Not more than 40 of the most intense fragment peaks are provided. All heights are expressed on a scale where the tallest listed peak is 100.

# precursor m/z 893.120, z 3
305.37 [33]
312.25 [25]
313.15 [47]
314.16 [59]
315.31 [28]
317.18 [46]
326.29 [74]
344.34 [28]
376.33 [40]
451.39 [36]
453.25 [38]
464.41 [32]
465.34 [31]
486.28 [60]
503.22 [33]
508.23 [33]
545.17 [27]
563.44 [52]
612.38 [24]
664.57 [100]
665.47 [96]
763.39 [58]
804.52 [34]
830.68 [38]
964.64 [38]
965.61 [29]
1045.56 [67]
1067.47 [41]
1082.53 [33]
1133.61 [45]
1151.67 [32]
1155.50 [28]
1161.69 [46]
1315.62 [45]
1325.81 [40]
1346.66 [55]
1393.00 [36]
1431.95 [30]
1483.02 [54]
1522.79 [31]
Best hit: (itraq8)-APEIDPVEC(cam)LVADNSVTVAW(diox)R - doubtful, 35%
Matched peaks: 664.57 (y5), 763.39 (y6), 563.44 (y4), 1315.62 (b9), 376.33 (b1), 964.64 (y8), 830.68 (b5), 464.41 (y3), 1151.67 (y20^2+), 1522.79 (y13), 965.61 (y8 iso1), 1155.50 (b8), 545.17 (y4-18)

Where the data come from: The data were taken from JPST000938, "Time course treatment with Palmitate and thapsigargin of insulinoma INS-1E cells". The biological material was derived from Rattus rattus. Sample conditions: material: INS-1E insulinoma cells; strain: INS-1E. Protease: trypsin. The measurements used LTQ Orbitrap Velos as the mass spectrometer and CID for fragmentation. Low-resolution MS/MS; allow 0.5 m/z on fragment masses.